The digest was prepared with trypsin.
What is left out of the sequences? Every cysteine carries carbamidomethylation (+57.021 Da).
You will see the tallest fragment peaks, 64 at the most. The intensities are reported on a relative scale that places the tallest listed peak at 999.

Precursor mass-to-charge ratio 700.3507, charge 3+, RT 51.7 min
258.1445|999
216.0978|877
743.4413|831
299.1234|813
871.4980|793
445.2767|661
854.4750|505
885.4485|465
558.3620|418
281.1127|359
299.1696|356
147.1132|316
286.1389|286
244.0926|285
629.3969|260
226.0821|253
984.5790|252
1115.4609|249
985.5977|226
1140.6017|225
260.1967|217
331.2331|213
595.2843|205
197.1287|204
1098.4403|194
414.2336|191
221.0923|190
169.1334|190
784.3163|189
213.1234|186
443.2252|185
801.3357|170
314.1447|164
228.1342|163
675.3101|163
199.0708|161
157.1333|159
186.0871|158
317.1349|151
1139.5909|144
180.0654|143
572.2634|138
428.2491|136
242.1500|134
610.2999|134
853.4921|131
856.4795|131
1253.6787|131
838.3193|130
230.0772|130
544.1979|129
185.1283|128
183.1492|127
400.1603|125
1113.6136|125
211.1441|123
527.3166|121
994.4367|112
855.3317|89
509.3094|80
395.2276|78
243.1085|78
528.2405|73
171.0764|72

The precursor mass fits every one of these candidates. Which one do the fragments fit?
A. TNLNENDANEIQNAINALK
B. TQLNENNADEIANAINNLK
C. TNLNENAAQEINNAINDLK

Answer: A
Series b and y, matched ions: 15 for A, 2 for B and 5 for C.

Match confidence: 99%
Fragment ions: y1 at 147.1132; y2 at 260.1967; y3 at 331.2331; y4 at 445.2767; y5 at 558.3620; y6 at 629.3969; y7 at 743.4413; y8 at 871.4980; y9 at 984.5790; y10 at 1113.6136; b2 at 216.0978; b4 at 443.2252; b5 at 572.2634; b7 at 801.3357; b10 at 1115.4609; y4-NH3 at 428.2491; y8-NH3 at 854.4750; b2-NH3 at 199.0708; b7-NH3 at 784.3163; b10-NH3 at 1098.4403; internal AI-CO at 157.1333; internal AI at 185.1283; internal AN at 186.0871; internal NE-H2O at 226.0821; internal NL at 228.1342; internal ND at 230.0772; internal IQ at 242.1500; internal QN at 243.1085; internal NE at 244.0926; internal NAI at 299.1696; internal QNA at 314.1447; y9 M+1 at 985.5977